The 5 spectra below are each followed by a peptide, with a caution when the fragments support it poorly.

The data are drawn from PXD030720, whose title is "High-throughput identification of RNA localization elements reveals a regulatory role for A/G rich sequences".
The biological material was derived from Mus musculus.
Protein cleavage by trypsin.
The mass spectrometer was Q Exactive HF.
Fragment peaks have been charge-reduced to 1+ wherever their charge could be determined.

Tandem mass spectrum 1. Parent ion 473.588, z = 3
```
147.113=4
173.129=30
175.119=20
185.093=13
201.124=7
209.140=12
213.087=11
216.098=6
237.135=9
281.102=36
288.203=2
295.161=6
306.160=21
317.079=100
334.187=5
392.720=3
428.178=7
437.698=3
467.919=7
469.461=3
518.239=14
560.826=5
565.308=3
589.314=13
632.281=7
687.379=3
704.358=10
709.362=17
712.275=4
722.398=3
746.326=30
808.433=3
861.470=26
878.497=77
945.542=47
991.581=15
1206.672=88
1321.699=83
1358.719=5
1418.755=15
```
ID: PDSQIPPQRPQR [60%]; else none of these [40%]
Annotated peaks: 175.119 (y1) | 185.093 (a2) | 213.087 (b2) | 216.098 (internal-SQ) | 334.187 (y5-17^2) | 428.178 (b4) | 861.470 (y7-17) | 878.497 (y7) | 991.581 (y8) | 1206.672 (y10) | 1321.699 (y11) | 1418.755 (precursor)

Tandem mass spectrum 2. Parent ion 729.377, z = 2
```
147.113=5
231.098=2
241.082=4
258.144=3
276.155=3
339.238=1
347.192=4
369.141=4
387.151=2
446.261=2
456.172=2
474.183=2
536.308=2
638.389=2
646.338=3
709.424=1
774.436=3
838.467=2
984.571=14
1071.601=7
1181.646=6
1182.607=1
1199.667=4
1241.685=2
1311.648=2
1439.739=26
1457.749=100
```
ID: EEQSPVK(me)AEVAEK [35%]; else none of these [65%]
Annotated peaks: 147.113 (y1) | 231.098 (a2) | 241.082 (b2-18) | 258.144 (y2-18) | 276.155 (y2) | 339.238 (internal-PVK(me)) | 347.192 (y3) | 369.141 (b3-18) | 387.151 (b3) | 446.261 (y4) | 456.172 (b4-18) | 474.183 (b4) | 536.308 (y10^2) | 638.389 (internal-PVK(me)AEV) | 646.338 (y6) | 984.571 (y9) | 1071.601 (y10) | 1181.646 (y11-18) | 1182.607 (b11) | 1199.667 (y11) | 1311.648 (b12) | 1457.749 (precursor)

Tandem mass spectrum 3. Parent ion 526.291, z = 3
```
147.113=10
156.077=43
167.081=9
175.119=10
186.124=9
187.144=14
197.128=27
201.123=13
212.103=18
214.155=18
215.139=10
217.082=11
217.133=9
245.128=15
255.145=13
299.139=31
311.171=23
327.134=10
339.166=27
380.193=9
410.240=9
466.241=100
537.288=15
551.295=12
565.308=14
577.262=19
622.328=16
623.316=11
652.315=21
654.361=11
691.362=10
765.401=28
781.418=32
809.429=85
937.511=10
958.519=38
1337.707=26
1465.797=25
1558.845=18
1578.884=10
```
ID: QLNVNAKPFVPNVH [90%]
Calculated mass: 1575.8522 Da; Species: Mus musculus; Cleavage: one end was not made by the enzyme; Order not fixed by the main ion series: Q1-K7, P8-F9, P11-N12
Annotated peaks: 156.077 (y1) | 197.128 (internal-VP) | 212.103 (internal-PN) | 214.155 (a2) | 217.133 (internal-PF-28) | 245.128 (internal-PF) | 255.145 (y2) | 311.171 (internal-VPN) | 339.166 (b3-17) | 410.240 (internal-VPNV) | 466.241 (y4) | 551.295 (b5-18) | 565.308 (y5) | 622.328 (b6-18) | 623.316 (b6-17) | 654.361 (internal-PFVPNV) | 809.429 (y7)

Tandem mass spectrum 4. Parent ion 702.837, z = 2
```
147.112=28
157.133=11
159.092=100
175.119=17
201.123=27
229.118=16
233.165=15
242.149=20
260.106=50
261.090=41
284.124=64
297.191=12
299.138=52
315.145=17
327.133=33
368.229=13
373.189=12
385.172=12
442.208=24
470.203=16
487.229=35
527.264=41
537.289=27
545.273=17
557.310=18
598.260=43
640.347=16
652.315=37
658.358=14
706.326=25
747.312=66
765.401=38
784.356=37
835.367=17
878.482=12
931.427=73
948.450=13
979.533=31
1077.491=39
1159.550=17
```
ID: LAGMALTPADWQM [85%]; else none of these [15%]
Calculated mass: 1403.6577 Da; Species: Mus musculus; Cleavage: one end was not made by the enzyme; Order not fixed by the main ion series: L1-G3, A5-L6, P8-M13
Annotated peaks: 157.133 (a2) | 159.092 (imm W) | 242.149 (b3) | 260.106 (y2-18) | 261.090 (y2-17) | 284.124 (internal-PAD) | 373.189 (b4) | 385.172 (internal-TPAD) | 470.203 (internal-PADW) | 557.310 (b6) | 598.260 (internal-PADWQ) | 640.347 (b7-18) | 658.358 (b7) | 747.312 (y6)

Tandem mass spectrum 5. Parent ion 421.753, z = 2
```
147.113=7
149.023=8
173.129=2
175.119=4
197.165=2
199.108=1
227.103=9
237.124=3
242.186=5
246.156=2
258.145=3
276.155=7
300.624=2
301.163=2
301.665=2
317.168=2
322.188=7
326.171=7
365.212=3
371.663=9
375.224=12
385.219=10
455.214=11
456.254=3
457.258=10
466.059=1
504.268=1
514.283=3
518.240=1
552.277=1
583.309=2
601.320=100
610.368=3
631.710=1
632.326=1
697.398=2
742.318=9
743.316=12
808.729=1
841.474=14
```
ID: LKPEVEK [98%]
Calculated mass: 841.4909 Da; Species: Mus musculus; Order not fixed by the main ion series: none
Annotated peaks: 147.113 (y1) | 199.108 (internal-PE-28) | 227.103 (internal-PE) | 242.186 (b2) | 258.145 (y2-18) | 276.155 (y2) | 301.163 (y5^2) | 326.171 (internal-PEV) | 365.212 (y6^2) | 375.224 (y3) | 455.214 (internal-PEVE) | 504.268 (y4) | 583.309 (y5-18) | 601.320 (y5)